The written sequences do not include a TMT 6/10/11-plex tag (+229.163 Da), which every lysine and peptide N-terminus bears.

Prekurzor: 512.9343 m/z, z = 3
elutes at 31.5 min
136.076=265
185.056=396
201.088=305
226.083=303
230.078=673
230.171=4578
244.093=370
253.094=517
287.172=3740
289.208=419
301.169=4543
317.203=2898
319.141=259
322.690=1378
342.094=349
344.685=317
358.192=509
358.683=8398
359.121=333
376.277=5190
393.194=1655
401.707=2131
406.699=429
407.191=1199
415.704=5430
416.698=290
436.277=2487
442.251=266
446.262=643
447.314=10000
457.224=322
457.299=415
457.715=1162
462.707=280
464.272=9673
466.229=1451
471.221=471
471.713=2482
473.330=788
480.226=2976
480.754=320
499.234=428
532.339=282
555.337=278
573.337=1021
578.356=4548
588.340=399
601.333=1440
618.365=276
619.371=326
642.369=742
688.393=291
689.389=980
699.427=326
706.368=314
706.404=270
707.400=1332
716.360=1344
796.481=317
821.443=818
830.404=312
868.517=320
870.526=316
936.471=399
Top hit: SFHDNEMAK
Reliability: 99%
Elemental formula: C61[13C]8H107N15[15N]2O20S; Precursor error: +0.2 ppm; Backbone bonds with an ion: 8 of 8; Source protein: Probable cytochrome P450 28d1 (Cyp28d1, Q9VMT5); Residues: 102-110; Order not fixed by the main ion series: none
What each peak is:
376.28	y1 +K
447.31	y2 +A
578.36	y3 +M
707.40	y4 +E
821.44	y5 +N
936.47	y6 +D
317.20	b1 +S
464.27	b2 +F
601.33	b3 +H
301.17	b3++
716.36	b4 +D
358.68	b4++
830.40	b5 +N
415.70	b5++
480.23	b6++ +E
689.39	y4-H2O
446.26	b2-H2O
406.70	b5-H2O++
407.19	b5-NH3++
471.22	b6-H2O++
471.71	b6-NH3++
289.21	a1
436.28	a2
573.34	a3
226.08	internal-NE-H2O
230.08	internal-DN
244.09	internal-NE
253.09	internal-HD
359.12	internal-DNE
230.17	intact tag

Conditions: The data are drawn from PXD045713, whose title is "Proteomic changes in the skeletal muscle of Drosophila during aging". Organism: Drosophila melanogaster. The enzyme used for digestion was trypsin. The instrument was Orbitrap Fusion, and the fragmentation method was HCD.